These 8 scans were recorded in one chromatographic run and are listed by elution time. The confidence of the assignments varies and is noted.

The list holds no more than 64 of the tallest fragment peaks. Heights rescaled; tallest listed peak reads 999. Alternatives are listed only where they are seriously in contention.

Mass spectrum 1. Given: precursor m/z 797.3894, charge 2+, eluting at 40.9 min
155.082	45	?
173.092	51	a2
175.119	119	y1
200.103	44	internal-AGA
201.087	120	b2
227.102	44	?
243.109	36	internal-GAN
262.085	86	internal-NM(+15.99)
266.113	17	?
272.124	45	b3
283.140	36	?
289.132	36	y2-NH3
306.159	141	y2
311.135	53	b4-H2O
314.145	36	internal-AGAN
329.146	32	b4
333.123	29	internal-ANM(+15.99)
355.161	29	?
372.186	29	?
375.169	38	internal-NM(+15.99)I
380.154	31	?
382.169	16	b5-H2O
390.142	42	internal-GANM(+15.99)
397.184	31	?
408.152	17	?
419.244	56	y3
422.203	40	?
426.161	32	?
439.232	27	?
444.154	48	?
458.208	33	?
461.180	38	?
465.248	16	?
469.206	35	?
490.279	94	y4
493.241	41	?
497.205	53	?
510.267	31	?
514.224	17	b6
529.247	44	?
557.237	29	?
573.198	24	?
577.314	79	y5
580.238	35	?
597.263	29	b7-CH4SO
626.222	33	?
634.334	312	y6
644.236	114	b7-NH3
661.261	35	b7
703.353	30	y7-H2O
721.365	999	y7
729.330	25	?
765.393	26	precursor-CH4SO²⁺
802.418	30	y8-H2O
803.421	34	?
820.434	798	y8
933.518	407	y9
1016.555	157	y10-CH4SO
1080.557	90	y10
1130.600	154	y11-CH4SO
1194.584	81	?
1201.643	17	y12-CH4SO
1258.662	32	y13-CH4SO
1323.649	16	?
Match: AEAGANM(+15.99)IVSGSAIMR, 0.99
Mods: oxidation on M7
Bond coverage: 13 of 15
Residues the ladder does not order: A1-E2, A5-N6

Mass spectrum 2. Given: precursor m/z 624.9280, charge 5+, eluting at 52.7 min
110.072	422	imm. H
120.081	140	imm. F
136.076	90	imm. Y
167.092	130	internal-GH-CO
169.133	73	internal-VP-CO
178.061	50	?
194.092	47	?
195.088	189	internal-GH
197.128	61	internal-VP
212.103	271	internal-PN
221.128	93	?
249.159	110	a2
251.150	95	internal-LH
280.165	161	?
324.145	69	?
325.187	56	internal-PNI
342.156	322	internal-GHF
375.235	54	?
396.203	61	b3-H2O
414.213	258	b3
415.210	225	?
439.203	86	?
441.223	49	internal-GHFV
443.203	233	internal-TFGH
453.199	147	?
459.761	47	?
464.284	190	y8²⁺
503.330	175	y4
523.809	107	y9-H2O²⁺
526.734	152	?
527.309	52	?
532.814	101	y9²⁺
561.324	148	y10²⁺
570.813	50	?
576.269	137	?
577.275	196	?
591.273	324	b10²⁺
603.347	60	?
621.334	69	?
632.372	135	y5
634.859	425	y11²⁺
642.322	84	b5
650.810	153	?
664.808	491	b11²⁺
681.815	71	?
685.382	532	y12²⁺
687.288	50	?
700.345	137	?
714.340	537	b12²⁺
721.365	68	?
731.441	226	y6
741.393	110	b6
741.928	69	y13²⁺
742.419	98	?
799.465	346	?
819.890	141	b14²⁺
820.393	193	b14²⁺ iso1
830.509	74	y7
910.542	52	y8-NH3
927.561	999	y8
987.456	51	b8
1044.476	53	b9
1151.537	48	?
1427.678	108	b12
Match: YLHLDVMDGHFVPNITFGHPVVESLRK, 0.99
Mods: none
Bond coverage: 18 of 26
Residues the ladder does not order: Y1-H3, L4-D5, M7-D8, P13-N14, S24-K27

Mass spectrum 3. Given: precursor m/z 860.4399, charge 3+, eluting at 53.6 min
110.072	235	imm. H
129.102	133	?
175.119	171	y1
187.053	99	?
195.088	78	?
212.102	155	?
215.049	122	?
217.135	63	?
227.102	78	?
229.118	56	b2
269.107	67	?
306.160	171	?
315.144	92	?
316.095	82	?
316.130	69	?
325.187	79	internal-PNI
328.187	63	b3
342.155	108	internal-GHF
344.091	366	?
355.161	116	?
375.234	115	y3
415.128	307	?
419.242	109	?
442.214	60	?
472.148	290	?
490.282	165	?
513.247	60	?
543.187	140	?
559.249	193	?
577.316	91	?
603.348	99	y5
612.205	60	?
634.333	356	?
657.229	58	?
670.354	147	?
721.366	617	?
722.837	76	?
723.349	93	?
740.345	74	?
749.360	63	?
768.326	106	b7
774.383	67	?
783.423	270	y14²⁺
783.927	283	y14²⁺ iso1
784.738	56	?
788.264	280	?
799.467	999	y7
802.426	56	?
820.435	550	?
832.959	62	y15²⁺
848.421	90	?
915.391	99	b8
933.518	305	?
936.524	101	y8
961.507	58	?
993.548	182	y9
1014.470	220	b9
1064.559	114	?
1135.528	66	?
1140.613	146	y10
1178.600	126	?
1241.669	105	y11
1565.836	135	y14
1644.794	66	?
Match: LDVMDGHFVPNITFGHPVVESLR, 0.99
Mods: none
Bond coverage: 13 of 22
Residues the ladder does not order: L1-D2, M4-H7, P10-I12, P17-V18, V19-E20, S21-L22

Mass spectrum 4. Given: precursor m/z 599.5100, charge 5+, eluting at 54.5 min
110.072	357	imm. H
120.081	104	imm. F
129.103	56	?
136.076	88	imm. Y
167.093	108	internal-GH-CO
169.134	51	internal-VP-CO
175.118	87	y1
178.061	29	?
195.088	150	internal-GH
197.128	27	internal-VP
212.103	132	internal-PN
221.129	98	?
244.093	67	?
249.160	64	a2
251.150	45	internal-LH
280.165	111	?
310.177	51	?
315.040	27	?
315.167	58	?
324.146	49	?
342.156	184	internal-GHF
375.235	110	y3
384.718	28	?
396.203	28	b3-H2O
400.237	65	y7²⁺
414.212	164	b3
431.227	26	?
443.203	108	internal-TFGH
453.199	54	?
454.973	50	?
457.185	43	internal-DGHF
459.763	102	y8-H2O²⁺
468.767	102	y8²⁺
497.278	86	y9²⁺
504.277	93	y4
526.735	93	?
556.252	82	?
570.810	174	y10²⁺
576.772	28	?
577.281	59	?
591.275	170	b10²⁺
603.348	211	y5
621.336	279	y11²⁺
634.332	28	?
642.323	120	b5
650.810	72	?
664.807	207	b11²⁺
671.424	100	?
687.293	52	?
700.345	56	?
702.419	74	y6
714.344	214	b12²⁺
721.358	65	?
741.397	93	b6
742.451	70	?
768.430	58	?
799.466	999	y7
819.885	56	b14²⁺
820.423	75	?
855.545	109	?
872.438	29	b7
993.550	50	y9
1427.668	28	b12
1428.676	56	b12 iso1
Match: YLHLDVMDGHFVPNITFGHPVVESLR picked at isotope +1, 0.90
Mods: none
Bond coverage: 18 of 25
Residues the ladder does not order: Y1-H3, L4-D5, D8-H10, P13-N14, S24-L25

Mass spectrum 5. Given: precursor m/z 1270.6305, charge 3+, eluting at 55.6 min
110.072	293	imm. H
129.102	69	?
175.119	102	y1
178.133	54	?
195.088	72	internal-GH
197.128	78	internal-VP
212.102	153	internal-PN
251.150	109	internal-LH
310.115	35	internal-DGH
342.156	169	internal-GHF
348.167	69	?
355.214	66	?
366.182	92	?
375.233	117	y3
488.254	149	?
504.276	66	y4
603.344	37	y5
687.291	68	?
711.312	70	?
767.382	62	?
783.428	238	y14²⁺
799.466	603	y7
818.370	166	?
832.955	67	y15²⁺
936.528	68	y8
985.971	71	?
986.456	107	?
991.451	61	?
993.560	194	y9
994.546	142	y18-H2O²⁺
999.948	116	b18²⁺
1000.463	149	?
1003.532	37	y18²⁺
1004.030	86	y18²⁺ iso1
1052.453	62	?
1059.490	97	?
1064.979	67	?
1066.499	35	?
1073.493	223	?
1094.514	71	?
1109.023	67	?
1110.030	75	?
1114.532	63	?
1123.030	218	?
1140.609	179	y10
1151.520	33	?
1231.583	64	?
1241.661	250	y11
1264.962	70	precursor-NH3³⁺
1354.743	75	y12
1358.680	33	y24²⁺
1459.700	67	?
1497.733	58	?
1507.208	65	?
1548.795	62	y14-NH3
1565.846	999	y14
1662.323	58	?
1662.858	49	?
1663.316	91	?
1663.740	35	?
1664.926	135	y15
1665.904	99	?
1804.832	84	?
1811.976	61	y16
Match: QMLDSGADYLHLDVMDGHFVPNITFGHPVVESLR, 0.90
Mods: none
Bond coverage: 15 of 33
Residues the ladder does not order: Q1-L10, H11-D16, G17-H18, P21-N22, P28-V29, S32-L33

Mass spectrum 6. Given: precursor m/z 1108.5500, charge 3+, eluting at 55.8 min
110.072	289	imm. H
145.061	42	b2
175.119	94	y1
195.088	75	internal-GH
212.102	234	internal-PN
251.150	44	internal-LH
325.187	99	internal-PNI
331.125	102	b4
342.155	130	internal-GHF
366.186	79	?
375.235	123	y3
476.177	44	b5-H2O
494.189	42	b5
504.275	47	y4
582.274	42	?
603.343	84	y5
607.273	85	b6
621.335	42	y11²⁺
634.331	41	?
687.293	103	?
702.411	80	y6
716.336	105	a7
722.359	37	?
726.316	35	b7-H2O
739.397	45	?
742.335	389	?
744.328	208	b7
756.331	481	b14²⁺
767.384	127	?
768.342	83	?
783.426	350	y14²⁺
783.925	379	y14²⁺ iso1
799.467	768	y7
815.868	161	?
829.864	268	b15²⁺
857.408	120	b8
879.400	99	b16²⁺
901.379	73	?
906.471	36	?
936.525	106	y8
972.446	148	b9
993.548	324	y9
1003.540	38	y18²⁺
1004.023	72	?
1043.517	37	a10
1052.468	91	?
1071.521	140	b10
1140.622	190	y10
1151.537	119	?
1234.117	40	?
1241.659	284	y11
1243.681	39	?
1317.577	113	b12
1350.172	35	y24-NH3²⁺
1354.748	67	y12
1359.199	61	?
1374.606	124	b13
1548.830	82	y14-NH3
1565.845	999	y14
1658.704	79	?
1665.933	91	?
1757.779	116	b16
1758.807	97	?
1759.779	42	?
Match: SGADYLHLDVMDGHFVPNITFGHPVVESLR picked at isotope +1, 0.90
Mods: none
Bond coverage: 24 of 29
Residues the ladder does not order: S1-G2, A3-D4, M11-D12, P17-N18, S28-L29

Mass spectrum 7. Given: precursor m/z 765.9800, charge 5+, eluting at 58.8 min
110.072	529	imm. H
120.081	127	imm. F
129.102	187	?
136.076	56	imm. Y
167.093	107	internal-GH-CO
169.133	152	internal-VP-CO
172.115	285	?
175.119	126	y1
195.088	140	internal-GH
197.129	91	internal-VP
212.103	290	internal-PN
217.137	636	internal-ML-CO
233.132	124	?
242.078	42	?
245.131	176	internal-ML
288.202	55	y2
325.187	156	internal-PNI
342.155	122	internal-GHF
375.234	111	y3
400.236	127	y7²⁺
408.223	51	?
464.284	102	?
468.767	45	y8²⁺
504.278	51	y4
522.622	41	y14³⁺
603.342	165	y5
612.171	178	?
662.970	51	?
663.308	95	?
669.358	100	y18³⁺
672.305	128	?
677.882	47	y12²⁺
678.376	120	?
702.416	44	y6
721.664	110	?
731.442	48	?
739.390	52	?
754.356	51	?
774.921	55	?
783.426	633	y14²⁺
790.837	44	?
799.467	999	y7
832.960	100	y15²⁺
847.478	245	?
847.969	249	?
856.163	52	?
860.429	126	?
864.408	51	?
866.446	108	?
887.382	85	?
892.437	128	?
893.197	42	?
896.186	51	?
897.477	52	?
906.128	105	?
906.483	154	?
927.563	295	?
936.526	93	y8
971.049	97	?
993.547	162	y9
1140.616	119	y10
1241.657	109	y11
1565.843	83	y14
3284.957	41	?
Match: QMLDSGADYLHLDVM(+15.99)DGHFVPNITFGHPVVESLR, 0.50; else QM(+15.99)LDSGADYLHLDVMDGHFVPNITFGHPVVESLR, 0.40
The site of the modification is ambiguous.

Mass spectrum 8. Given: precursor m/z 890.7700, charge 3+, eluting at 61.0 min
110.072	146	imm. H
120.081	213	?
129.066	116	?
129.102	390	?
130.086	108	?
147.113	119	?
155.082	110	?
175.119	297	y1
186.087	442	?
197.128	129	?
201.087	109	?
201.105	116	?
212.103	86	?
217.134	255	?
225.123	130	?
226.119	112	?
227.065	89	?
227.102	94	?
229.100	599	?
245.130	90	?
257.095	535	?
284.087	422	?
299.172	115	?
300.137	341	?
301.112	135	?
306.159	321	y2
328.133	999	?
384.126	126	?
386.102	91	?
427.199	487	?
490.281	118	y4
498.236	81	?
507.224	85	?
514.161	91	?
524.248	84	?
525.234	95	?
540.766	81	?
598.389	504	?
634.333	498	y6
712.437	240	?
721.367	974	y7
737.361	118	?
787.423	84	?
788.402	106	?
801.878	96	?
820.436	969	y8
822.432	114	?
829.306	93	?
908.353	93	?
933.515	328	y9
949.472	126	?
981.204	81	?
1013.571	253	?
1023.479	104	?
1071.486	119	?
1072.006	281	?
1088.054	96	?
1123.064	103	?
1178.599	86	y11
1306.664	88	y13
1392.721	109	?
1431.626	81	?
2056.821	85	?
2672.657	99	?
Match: (+42.01)-GVGPDTVHKC(+57.02)AEAGANMIVSGSAIMR, 0.90
Mods: acetylation on the N-terminus and carbamidomethylation on C10
Bond coverage: 9 of 25
Residues the ladder does not order: G1-A13, G14-A15, N16-M17, G21-S22, A23-I24

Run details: In terms of species, the sample is from Homo sapiens. Fragmentation was carried out by HCD.